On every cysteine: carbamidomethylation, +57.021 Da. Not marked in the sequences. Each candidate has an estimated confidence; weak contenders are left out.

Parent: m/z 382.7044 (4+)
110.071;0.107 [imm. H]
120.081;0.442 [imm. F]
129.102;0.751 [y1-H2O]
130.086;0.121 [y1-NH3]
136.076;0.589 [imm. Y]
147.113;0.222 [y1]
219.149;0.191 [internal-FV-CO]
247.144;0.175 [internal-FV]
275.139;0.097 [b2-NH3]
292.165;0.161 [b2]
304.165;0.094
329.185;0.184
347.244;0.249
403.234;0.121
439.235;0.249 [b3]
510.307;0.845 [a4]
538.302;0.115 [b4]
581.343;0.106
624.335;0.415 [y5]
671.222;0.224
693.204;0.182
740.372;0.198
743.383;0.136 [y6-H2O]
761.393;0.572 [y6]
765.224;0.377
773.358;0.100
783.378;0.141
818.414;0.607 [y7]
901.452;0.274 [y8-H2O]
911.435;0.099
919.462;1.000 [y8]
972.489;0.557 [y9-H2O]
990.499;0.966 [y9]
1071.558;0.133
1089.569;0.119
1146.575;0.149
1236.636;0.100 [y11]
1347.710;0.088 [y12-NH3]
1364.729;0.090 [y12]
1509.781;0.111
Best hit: YKFVATGHGKYEK
Est. probability: 99%
Modified residues: none
Formula: C72H106N18O19
Mass error: +0.2 ppm
From protein: Lymphocyte-specific protein 1 (Lsp1, P19973)
Location: 309-321
Taxon: Mus musculus
Residues whose order the peaks leave open: G9-E12

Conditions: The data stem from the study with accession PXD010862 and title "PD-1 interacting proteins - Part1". The sample originates from Mus musculus. Experimental condition: material: CD4+ effector T cells; extract: Strep-Tactin affinity purification of PD-1 complexes. Digest: trypsin. MS instrument: Orbitrap Fusion Lumos. Note that fragments of known charge are reported as if singly charged.